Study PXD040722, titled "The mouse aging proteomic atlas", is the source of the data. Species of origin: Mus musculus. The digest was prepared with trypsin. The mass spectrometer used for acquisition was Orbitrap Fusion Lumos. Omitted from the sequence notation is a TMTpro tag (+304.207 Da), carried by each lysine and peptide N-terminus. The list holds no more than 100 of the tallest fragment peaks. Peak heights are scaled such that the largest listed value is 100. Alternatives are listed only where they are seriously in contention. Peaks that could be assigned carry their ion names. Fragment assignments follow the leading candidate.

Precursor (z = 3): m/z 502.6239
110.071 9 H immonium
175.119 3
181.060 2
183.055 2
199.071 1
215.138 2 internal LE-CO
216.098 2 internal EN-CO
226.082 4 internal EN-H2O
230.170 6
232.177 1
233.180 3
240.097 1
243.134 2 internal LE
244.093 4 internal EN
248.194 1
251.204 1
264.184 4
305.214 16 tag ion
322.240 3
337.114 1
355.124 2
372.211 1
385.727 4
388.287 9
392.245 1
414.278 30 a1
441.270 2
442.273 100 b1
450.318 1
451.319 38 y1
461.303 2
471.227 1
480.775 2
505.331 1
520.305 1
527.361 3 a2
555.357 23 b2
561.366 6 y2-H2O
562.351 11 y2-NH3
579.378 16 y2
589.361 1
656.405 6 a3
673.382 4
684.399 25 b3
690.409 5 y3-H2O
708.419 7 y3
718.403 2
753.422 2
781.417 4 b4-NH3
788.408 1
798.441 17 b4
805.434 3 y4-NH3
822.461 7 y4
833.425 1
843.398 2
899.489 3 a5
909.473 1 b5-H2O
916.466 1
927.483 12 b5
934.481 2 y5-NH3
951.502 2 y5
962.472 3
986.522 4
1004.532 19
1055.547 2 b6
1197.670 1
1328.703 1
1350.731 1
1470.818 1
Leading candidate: HLENEQK 0.99
Elemental formula: C53[13C]14H110N14[15N]4O20
Calculated monoisotopic mass: 1504.8495 Da
Precursor mass error: +0.3 ppm
Backbone bonds with an ion: 6 of 6
From protein: Nitric oxide synthase 3 (Nos3, P70313)
Position in protein: 429-435
Taxon: Mus musculus